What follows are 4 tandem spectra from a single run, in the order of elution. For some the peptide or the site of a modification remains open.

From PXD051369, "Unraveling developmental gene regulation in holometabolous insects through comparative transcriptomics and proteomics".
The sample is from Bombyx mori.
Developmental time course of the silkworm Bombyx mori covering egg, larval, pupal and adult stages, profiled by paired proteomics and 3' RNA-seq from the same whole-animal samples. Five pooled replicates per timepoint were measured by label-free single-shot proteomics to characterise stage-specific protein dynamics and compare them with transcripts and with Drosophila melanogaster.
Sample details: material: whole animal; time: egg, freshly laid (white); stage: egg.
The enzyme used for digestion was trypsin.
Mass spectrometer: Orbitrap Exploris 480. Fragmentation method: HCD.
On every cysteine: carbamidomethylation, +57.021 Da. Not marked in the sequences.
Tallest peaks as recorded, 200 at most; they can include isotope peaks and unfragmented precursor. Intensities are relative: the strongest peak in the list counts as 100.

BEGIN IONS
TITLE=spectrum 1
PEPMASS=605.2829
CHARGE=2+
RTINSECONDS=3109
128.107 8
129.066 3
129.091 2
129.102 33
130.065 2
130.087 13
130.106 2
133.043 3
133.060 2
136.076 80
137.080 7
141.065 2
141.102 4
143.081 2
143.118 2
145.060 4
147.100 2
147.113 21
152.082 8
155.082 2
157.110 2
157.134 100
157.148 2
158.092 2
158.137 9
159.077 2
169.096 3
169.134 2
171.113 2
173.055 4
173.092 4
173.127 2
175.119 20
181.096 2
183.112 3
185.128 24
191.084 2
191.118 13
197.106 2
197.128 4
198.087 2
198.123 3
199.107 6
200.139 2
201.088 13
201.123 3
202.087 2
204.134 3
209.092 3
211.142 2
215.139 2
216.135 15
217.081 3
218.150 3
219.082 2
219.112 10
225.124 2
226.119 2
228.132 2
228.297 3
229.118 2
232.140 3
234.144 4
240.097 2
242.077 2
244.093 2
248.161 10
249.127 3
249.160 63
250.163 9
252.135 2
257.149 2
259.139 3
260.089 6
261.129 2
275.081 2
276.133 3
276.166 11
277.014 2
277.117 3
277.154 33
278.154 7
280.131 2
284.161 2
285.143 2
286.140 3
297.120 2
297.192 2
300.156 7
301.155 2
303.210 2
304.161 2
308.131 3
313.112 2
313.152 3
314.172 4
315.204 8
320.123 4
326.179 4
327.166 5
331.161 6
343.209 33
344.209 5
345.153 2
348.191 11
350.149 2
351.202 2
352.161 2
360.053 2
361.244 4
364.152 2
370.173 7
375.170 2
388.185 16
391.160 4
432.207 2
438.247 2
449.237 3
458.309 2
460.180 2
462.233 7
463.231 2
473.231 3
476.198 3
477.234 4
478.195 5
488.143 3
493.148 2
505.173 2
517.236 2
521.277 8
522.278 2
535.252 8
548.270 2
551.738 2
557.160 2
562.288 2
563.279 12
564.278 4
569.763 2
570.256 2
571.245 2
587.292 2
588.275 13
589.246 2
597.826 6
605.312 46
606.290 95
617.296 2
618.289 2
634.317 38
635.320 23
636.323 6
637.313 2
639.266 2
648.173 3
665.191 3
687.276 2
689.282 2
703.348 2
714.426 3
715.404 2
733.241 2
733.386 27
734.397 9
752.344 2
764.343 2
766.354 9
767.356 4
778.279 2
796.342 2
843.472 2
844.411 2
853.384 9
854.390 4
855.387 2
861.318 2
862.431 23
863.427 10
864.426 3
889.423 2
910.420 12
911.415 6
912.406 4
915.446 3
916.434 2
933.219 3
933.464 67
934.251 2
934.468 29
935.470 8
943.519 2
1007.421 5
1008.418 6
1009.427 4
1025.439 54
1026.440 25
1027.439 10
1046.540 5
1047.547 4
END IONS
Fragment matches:
147.113	y1 +K
248.161	y2 +T
361.244	y3 +I
521.277	y4 +C
766.354	y6 +MN
853.384	y7 +S
910.420	y8 +G
1025.439	y9 +N(+0.98)
569.763	y10++ +L
185.128	b2 +AL
300.156	b3 +N(+0.98)
129.102	y1-H2O
130.087	y1-NH3
618.289	y5-NH3
375.170	y6-NH3++
1007.421	y9-H2O
1008.418	y9-NH3
157.134	a2
242.077	internal-N(+0.98)GS-H2O
260.089	internal-N(+0.98)GS
286.140	internal-LN(+0.98)G
133.043	imm. C(cam)
130.106	y1-H2O isotope
158.137	a2 isotope
522.278	y4 isotope
767.356	y6 isotope
854.390	y7 isotope
855.387	y7 2nd isotope
1009.427	y9-NH3 isotope
1026.440	y9 isotope
1027.439	y9 2nd isotope
Top hit: ALN(+0.98)GSMNCITK
Conf.: 99%
Bond coverage: 9 of 10

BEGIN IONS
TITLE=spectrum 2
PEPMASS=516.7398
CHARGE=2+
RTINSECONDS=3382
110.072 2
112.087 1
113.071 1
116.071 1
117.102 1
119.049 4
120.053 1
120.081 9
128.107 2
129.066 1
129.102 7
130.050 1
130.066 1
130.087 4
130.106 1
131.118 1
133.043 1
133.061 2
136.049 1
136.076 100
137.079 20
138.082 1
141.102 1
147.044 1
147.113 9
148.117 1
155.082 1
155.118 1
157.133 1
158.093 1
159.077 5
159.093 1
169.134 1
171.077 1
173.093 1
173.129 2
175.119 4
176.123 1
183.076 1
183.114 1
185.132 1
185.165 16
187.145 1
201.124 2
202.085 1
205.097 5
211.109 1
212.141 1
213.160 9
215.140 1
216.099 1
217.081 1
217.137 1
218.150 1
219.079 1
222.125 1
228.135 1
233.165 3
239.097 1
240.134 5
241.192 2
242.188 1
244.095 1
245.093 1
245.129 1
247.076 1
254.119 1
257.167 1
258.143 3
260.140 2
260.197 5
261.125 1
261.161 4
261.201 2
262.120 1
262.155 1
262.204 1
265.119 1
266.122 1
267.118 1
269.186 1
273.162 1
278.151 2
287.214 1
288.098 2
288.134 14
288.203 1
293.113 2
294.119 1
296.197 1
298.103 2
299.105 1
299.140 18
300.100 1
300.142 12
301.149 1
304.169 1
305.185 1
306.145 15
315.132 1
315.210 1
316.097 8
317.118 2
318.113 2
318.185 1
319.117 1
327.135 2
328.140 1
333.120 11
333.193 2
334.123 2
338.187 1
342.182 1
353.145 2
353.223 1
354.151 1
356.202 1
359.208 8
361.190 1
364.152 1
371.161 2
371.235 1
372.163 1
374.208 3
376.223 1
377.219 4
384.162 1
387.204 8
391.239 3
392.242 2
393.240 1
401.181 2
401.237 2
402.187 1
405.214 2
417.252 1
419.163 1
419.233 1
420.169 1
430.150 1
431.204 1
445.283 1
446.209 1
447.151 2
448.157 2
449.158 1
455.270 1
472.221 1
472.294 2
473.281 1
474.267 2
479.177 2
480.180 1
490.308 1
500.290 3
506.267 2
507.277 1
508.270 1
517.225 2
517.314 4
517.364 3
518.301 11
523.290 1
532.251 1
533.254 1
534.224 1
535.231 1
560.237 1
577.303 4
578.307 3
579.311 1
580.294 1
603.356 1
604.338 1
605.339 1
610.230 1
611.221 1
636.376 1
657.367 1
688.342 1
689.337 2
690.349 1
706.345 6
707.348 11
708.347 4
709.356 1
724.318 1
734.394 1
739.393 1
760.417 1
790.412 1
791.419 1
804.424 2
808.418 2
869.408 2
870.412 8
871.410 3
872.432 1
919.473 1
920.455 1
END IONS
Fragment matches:
147.113	y1 +K
260.197	y2 +I
391.239	y3 +M
506.267	y4 +N(+0.98)
577.303	y5 +A
706.345	y6 +E
869.408	y7 +Y
327.135	b2 +YY
129.102	y1-H2O
130.087	y1-NH3
242.188	y2-H2O
374.208	y3-NH3
299.140	a2
318.113	internal-AN(+0.98)M
364.152	internal-YEA
479.177	internal-YEAN(+0.98)
136.076	imm. Y
137.079	imm. Y isotope
138.082	imm. Y 2nd isotope
148.117	y1 isotope
319.117	internal-AN(+0.98)M isotope
328.140	b2 isotope
392.242	y3 isotope
480.180	internal-YEAN(+0.98) isotope
Top hit: YYEAN(+0.98)MIK
Conf.: 98%
Bond coverage: 7 of 7

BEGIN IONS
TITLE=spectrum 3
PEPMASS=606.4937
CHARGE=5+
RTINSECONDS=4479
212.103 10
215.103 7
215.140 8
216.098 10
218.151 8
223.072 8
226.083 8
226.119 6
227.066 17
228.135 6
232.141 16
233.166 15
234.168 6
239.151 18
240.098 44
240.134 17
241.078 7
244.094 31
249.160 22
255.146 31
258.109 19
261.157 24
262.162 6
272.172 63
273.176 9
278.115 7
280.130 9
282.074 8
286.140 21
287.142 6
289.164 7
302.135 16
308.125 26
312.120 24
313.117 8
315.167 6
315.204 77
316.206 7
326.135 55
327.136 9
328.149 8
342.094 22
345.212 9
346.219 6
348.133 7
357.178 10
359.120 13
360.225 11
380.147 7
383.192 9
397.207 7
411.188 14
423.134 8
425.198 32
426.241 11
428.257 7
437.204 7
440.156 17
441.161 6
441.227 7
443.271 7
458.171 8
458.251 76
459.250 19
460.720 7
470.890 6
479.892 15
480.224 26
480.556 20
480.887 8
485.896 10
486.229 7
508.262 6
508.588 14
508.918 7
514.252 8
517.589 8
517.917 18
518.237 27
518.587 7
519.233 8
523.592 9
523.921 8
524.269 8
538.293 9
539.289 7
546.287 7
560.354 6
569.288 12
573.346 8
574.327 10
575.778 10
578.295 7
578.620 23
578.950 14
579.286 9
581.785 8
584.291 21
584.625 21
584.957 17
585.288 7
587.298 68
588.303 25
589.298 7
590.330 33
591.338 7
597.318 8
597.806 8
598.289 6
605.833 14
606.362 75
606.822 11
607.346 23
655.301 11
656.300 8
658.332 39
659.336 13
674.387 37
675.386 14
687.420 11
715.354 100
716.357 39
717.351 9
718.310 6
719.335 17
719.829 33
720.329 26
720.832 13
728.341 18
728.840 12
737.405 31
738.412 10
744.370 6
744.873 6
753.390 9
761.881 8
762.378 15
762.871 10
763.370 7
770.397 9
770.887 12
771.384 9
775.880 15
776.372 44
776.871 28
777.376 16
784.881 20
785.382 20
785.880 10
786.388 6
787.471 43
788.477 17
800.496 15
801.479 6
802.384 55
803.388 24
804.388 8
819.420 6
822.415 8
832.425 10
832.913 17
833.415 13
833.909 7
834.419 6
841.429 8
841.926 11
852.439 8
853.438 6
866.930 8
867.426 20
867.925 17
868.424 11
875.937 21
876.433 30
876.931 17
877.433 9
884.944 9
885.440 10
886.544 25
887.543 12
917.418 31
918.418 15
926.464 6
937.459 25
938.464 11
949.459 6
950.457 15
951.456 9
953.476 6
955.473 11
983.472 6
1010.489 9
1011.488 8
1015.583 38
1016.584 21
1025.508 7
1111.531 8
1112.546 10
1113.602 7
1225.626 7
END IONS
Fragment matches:
272.172	y2 +PR
458.251	y3 +W
587.298	y4 +E
658.332	y5 +A
715.354	y6 +G
802.384	y7 +S
917.418	y8 +D
1111.531	y19++
728.341	b12++
485.896	b12+++
784.881	b13++ +L
523.592	b13+++
841.429	b14++ +I
884.944	b15++ +S
255.146	y2-NH3
441.227	y3-NH3
569.288	y4-H2O
239.151	b2-H2O
240.134	b2-NH3
538.293	b5-H2O
539.289	b5-NH3
1025.508	b9-NH3
581.785	b10-NH3++
655.301	b11-NH3++
719.335	b12-H2O++
719.829	b12-NH3++
775.880	b13-H2O++
776.372	b13-NH3++
832.425	b14-H2O++
832.913	b14-NH3++
875.937	b15-H2O++
876.433	b15-NH3++
983.472	b17-NH3++
216.098	internal-SGA
240.098	internal-GAE-H2O
258.109	internal-GAE
302.135	internal-SVD
359.120	internal-DQD
273.176	y2 isotope
486.229	b12+++ isotope
588.303	y4 isotope
659.336	y5 isotope
716.357	y6 isotope
720.329	b12-NH3++ isotope
720.832	b12-NH3++ 2nd isotope
728.840	b12++ isotope
776.871	b13-NH3++ isotope
777.376	b13-NH3++ 2nd isotope
785.382	b13++ isotope
785.880	b13++ 2nd isotope
786.388	b13++ 3rd isotope
803.388	y7 isotope
804.388	y7 2nd isotope
833.415	b14-NH3++ isotope
841.926	b14++ isotope
876.931	b15-NH3++ isotope
877.433	b15-NH3++ 2nd isotope
885.440	b15++ isotope
918.418	y8 isotope
Top hit: QKAEVYSHVHM(+15.99)ELISVDQDSGAEWPR at M+1
Conf.: 70%
Runners-up: QKAEVYSH(+15.99)VHMELISVDQDSGAEWPR at M+1 10%; QKAEVYSHVH(+15.99)MELISVDQDSGAEWPR at M+1 10%
The doubt is over which residue is modified.

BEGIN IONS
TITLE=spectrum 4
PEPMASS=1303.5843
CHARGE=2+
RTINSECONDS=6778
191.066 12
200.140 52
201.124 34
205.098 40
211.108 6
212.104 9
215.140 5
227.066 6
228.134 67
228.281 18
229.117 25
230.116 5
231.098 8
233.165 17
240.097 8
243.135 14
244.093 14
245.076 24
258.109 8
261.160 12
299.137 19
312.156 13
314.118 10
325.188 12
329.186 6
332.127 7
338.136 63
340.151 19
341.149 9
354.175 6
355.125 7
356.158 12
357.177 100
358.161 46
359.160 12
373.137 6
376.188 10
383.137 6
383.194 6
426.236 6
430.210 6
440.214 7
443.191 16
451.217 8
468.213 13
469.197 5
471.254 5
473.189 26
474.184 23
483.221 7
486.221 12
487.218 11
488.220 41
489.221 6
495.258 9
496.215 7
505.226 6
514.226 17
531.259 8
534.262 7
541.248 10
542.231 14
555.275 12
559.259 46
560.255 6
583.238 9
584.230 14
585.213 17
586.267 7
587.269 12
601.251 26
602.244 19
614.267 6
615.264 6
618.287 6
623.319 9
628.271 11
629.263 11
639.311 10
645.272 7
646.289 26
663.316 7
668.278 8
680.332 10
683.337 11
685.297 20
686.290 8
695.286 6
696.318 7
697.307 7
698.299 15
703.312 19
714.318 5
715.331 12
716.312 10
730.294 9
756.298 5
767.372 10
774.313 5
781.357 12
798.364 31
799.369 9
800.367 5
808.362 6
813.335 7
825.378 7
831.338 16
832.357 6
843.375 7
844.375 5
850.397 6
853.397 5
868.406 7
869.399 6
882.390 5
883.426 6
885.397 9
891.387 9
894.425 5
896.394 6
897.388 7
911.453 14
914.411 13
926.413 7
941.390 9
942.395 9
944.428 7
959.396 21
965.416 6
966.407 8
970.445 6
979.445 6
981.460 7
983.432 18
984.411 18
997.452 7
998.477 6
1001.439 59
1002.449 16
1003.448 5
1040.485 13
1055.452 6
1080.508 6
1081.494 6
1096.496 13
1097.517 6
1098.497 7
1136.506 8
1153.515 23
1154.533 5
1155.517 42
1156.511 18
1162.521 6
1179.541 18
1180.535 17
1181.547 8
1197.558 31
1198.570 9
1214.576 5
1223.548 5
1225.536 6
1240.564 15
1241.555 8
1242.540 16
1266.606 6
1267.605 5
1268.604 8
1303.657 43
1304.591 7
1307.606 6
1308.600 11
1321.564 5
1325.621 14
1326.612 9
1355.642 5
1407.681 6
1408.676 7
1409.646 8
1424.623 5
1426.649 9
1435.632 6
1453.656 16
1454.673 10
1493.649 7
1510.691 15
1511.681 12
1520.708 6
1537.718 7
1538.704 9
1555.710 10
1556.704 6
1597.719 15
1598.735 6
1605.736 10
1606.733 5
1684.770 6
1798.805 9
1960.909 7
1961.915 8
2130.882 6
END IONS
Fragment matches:
191.066	y2 +GD
338.136	y3 +F
451.217	y4 +I
695.286	y6 +ED
1605.736	y14
1960.909	y18
228.134	b2 +NI
357.177	b3 +E
488.220	b4 +M
559.259	b5 +A
646.289	b6 +S
703.312	b7 +G
914.411	b9 +PN
1001.439	b10 +S
1098.497	b11 +P
1197.558	b12 +V
1325.621	b13 +Q
1426.649	b14 +T
1555.710	b15 +E
1798.805	b17 +QD
211.108	b2-NH3
340.151	b3-NH3
541.248	b5-H2O
542.231	b5-NH3
628.271	b6-H2O
629.263	b6-NH3
685.297	b7-H2O
686.290	b7-NH3
896.394	b9-H2O
897.388	b9-NH3
983.432	b10-H2O
984.411	b10-NH3
1179.541	b12-H2O
1307.606	b13-H2O
1308.600	b13-NH3
1408.676	b14-H2O
1409.646	b14-NH3
1537.718	b15-H2O
1538.704	b15-NH3
200.140	a2
329.186	a3
531.259	a5
205.098	internal-FG
212.104	internal-PN
215.140	internal-IE-CO
227.066	internal-ED-H2O
230.116	internal-QT
231.098	internal-TE
233.165	internal-IF-CO
240.097	internal-EQ-H2O
243.135	internal-IE
244.093	internal-QD
245.076	internal-ED
258.109	internal-EQ
261.160	internal-IF
299.137	internal-PNS
314.118	internal-EMA-H2O
325.188	internal-PVQ
332.127	internal-EMA
341.149	internal-QTE-H2O
355.125	internal-EQD-H2O
356.158	internal-SGPN
358.161	internal-DIE
359.160	internal-QTE
373.137	internal-EQD
376.188	internal-DIF
426.236	internal-PVQT
473.189	internal-DIED
474.184	internal-TEQD
486.221	internal-EQDI
487.218	internal-QTEQ
495.258	internal-PNSPV
623.319	internal-PNSPVQ
683.337	internal-PVQTEQ
489.221	b4 isotope
1002.449	b10 isotope
1003.448	b10 2nd isotope
1180.535	b12-H2O isotope
1181.547	b12-H2O 2nd isotope
1198.570	b12 isotope
1556.704	b15 isotope
1606.733	y14 isotope
1961.915	y18 isotope
Top hit: NIEMASGPNSPVQTEQDIEDIFGD
Conf.: 99%
Bond coverage: 18 of 23